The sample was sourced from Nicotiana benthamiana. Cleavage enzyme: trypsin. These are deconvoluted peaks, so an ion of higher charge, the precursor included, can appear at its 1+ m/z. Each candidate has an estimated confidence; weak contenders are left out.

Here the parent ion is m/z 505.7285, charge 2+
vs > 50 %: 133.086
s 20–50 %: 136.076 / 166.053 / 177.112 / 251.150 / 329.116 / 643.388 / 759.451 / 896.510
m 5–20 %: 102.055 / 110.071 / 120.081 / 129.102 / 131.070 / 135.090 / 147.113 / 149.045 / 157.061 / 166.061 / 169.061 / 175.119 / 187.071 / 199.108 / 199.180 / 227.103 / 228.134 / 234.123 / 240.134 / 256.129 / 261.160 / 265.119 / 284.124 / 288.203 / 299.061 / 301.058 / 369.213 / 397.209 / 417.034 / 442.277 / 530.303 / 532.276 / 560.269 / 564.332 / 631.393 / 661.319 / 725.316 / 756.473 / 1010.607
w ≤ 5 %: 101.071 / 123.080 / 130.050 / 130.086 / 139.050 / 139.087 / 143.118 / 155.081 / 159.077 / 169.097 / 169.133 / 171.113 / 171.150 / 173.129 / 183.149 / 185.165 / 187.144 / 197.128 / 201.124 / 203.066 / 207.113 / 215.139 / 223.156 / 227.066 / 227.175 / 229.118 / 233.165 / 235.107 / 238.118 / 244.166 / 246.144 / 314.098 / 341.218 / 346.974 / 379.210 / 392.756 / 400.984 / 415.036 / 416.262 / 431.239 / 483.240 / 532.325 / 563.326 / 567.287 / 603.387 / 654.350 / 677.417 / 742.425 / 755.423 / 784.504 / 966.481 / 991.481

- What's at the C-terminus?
  M, that is, methionine.

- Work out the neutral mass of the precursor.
  1009.442 Da, which is the difference m/z − 1.00728 multiplied by 2.

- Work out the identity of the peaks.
  y1 166.05, y2 329.12, y6 725.32, b2 187.07, y2-CH4SO 265.12, y6-CH4SO 661.32, b2-H2O 169.06, a1 102.06, a2 159.08, imm(Y) 136.08

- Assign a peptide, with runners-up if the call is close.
  EGVPEGLYM[+15.9949] [almost certain, 98%]

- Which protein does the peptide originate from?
  26S proteasome regulatory subunit 4 homolog A-like (LOC104247743, A0A1U7YTK3, Nicotiana sylvestris), residues 436 to 444; the same sequence is also encoded elsewhere (other genes: 2).

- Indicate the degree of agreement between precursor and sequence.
  Calculated m/z 505.7286 implies an error of -0.2 ppm.

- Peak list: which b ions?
  b2.